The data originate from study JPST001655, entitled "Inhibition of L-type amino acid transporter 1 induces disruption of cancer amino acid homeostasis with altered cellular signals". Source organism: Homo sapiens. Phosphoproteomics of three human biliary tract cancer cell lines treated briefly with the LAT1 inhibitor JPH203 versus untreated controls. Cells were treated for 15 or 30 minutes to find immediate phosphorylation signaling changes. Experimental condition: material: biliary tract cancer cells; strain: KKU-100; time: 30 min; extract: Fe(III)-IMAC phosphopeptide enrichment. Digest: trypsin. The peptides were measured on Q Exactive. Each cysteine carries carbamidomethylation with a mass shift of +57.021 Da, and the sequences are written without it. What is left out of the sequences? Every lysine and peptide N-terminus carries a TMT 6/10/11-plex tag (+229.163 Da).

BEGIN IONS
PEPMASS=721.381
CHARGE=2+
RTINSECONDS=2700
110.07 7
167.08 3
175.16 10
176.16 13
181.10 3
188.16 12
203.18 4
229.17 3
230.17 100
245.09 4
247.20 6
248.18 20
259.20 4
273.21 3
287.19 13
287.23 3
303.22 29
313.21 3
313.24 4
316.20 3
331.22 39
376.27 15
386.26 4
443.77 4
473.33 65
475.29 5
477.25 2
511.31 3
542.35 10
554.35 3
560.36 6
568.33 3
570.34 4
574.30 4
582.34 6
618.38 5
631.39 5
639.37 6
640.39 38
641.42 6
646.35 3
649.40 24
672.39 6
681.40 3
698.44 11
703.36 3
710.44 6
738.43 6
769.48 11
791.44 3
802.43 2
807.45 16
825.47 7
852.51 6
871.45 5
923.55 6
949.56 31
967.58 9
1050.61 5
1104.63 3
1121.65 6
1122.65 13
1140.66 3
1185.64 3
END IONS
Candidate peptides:
#1 TPM(ox)AGVS(ph)PK (99%)
PTMs: oxidation on M3 and phosphorylation on S7
Molecular formula: C54[13C]8H107N12[15N]2O20PS
Calculated mass: 1440.7453 Da
Bond coverage: 6 of 8
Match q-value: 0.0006
Observed mass: 1440.747 Da
Explained peaks: whole tag (230.17), a1 (303.22), b1 (331.22), y1 (376.27), y2 (473.33), b3-CH4SO (511.31), y3-H3PO4 (542.35), b4-CH4SO (582.34), b5-CH4SO (639.37), y4-H3PO4 (641.42), b4 (646.35), precursor-H3PO4++ (672.39), y5-H3PO4 (698.44), b5 (703.36), b6-CH4SO (738.43), y6-H3PO4 (769.48), b6 (802.43), b7-H3PO4 (871.45)